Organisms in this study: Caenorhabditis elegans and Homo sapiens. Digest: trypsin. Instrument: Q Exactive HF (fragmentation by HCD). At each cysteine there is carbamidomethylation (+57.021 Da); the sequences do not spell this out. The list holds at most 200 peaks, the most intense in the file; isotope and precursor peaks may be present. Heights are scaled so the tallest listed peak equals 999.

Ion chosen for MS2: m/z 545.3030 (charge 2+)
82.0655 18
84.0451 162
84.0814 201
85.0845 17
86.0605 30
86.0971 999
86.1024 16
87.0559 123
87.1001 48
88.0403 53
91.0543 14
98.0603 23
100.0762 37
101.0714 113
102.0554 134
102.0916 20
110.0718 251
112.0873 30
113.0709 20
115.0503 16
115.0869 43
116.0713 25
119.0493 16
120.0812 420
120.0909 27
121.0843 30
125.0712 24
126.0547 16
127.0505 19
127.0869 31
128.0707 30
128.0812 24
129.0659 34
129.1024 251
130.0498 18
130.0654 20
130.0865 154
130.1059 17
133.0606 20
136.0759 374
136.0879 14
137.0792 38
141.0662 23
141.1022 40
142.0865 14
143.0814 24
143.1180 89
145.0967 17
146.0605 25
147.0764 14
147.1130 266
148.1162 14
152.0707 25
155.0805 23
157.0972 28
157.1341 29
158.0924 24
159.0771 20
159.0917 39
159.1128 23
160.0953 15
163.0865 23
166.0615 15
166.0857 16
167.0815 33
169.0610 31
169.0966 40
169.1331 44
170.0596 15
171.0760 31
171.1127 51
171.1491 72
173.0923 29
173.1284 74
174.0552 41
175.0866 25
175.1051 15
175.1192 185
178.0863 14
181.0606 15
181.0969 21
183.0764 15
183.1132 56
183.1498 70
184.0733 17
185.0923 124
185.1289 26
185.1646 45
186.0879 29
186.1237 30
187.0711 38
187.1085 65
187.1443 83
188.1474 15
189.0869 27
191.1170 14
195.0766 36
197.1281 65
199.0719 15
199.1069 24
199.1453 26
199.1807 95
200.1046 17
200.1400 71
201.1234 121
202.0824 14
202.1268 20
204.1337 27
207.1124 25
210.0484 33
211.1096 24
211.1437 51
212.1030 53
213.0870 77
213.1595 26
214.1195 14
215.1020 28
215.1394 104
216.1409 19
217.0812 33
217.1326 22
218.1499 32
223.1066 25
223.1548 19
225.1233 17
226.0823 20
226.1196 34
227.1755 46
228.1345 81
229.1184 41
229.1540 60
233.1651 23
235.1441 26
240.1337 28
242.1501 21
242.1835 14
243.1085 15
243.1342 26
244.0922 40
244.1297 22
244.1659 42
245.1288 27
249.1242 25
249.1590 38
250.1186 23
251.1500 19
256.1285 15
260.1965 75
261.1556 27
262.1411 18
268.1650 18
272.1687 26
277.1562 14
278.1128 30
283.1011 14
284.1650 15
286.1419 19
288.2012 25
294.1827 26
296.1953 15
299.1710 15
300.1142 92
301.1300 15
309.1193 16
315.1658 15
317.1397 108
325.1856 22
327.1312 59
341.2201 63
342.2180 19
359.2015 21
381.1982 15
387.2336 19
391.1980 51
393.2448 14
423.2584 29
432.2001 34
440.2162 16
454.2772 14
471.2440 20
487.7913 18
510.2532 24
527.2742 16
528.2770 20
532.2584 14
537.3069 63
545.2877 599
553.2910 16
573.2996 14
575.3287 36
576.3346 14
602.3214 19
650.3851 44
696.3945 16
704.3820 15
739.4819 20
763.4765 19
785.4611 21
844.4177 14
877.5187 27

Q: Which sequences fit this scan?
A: {"DPNLLNYIK": "99%"}

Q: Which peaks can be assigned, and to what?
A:
ion	m/z
Imm-L/I	86.0971
Imm-Y	136.0759
y1	147.1130
y1-H2O	129.1024
Imm-K-NH3	84.0814
y1-NH3	130.0865
a2	185.0923
Imm-N	87.0559
b2	213.0870
y2	260.1965
y4	537.3069
internal NLL	341.2201
b3	327.1312
a1	88.0403
internal LNY	391.1980
Imm-L/I 13C	87.1001
y5	650.3851
Imm-Y 13C	137.0792
b2-H2O	195.0766
y3	423.2584
y7	877.5187
internal PNL	325.1856
y6	763.4765
y8++	487.7913
Imm-K-NH3 13C	85.0845
b4	440.2162
b5	553.2910
b3-H2O	309.1193
y1 13C	148.1162

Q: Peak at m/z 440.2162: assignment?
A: The identity of the m/z 440.2162 peak is b4: the first 4 residues (DPNL), charge 1+.